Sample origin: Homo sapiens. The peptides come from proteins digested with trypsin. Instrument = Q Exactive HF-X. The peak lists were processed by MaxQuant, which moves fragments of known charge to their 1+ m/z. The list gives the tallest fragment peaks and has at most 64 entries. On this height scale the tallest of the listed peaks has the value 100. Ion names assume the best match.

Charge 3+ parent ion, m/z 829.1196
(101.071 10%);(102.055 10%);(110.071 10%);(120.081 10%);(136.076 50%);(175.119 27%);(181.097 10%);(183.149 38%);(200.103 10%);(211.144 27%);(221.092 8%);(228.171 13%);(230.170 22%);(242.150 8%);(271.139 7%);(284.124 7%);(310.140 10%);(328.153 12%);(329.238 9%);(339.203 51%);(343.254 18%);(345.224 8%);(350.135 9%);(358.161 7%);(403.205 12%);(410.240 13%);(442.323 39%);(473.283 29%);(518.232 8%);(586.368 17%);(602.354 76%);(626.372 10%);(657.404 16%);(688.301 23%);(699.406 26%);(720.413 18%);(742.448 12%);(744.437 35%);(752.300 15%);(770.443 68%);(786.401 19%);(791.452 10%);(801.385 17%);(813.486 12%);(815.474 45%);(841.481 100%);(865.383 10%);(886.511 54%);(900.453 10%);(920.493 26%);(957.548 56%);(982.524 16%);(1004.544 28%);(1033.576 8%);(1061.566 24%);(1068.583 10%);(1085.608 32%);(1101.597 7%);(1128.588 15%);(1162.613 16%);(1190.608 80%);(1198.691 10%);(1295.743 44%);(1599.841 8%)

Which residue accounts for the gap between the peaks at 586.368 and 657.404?
A gap of 71.036 fits alanine (A), residue mass 71.037.

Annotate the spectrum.
mz,ion
175.12,y1
345.22,y3
473.28,y5
586.37,y6
657.40,y7
744.44,y8
815.47,y9
886.51,y10
957.55,y11
1085.61,y12
1198.69,y13
1295.74,y14
343.25,b1
442.32,b2
602.35,b3
699.41,b4
770.44,b5
841.48,b6
1004.54,b7
1061.57,b8
1190.61,b9
1599.84,b13
1068.58,y12-NH3
742.45,a5
813.49,a6
1033.58,a8
1162.61,a9
183.15,internal PL-CO
200.10,internal QA
211.14,internal PL
221.09,internal YG
242.15,internal LQ
271.14,internal QAA
284.12,internal GEP
339.20,internal PLQ
350.14,internal YGE
410.24,internal PLQA
101.07,Q immonium
102.06,E immonium
136.08,Y immonium
230.17,tag ion

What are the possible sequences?
[TMT6plex]-LVC[Carbamidomethyl]PAAYGEPLQAAASALGAAVR, secure, 99%

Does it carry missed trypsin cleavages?
None were missed.

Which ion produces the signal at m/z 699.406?
m/z 699.406, ion b4, the first 4 residues (LVCP), charge 1+.

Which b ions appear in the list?
b1, b2, b3, b4, b5, b6, b7, b8, b9 and b13.

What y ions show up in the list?
y1, y3, y5, y6, y7, y8, y9, y10, y11, y12, y13 and y14.